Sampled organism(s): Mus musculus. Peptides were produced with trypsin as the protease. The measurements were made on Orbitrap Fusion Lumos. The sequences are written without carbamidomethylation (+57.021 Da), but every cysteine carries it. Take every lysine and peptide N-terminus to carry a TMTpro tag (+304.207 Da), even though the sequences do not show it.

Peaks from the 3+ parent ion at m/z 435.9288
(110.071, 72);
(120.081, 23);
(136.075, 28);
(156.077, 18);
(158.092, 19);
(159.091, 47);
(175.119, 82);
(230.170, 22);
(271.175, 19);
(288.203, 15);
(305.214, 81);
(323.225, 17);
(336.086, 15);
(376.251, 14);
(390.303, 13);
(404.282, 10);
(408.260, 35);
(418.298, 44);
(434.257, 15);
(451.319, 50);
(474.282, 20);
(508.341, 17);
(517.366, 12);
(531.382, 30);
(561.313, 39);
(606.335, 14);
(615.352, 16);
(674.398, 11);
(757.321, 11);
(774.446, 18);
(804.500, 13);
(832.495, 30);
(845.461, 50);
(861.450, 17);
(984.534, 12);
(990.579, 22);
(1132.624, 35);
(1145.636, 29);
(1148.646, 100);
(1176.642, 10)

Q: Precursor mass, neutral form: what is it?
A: The m/z less the proton mass (1.00728), all multiplied by 3, is 1304.765 Da.

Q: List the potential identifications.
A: RGNLSWLR
Match confidence: near certain

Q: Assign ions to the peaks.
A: 175.119 y1, 305.214 cleaved tag, 845.461 y7, 159.091 immonium W, 561.313 y4, 832.495 b5, 474.282 y3, 271.175 y2-17, 158.092 y1-17, 615.352 b3-17, 288.203 y2, 804.500 a5, 674.398 y5

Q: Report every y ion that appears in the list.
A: y1, y2, y3, y4, y5 and y7.

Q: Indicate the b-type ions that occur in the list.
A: b5.

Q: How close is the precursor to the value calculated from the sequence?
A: Referenced to the computed m/z of 435.9285, the error is +0.6 ppm.

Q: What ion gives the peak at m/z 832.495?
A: You are looking at b5 at m/z 832.495, which corresponds to the first 5 residues (RGNLS), charge 1+.